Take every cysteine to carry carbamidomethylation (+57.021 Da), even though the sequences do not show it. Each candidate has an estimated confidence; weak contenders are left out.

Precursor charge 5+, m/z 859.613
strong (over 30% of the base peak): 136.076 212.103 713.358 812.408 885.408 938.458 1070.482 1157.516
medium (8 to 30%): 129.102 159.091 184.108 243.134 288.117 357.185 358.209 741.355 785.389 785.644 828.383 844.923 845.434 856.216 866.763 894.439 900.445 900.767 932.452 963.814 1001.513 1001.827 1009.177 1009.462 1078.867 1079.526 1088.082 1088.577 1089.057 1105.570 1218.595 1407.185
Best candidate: IEYAKPTRLNVFKNDQDTWDYTNPNLSGQGDPGSNPNK
Probability correct: 90%
Elemental formula: C187H281N53O64; Calculated monoisotopic mass: 4293.0363 Da; Explained intensity: 62%; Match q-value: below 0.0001; Observed mass: 4293.029 Da; Residues the ladder does not order: I1-E2, Y3-D20, P24-L26, G28-Q29, P32-N35, P36-K38
Assigned peaks: 713.358 [y7]; 1157.516 [y12]; 885.408 [y9]; 212.103 [int(NP)]; 1070.482 [y11]; 938.458 [b23^3]; 812.408 [b20^3]; 136.076 [imm Y]; 741.355 [y15^2]; 358.209 [y3]; 129.102 [y1-18]; 1407.185 [b23^2]; 900.445 [b22^3]; 357.185 [y7^2]; 243.134 [b2]; 828.383 [y8]; 184.108 [int(NP-28)]; 159.091 [imm W]; 866.763 [b21^3]; 856.216 [parent-17^5]

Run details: Organisms in this study: Homo sapiens and Mus musculus. Recorded for this sample: strain: C57BL/6; material: cerebellum; genotype: wild type; extract: whole tissue lysate (8 M urea); method: Orbitrap Exploris 480. Proteolysis was carried out with trypsin. Fragmentation was done with HCD.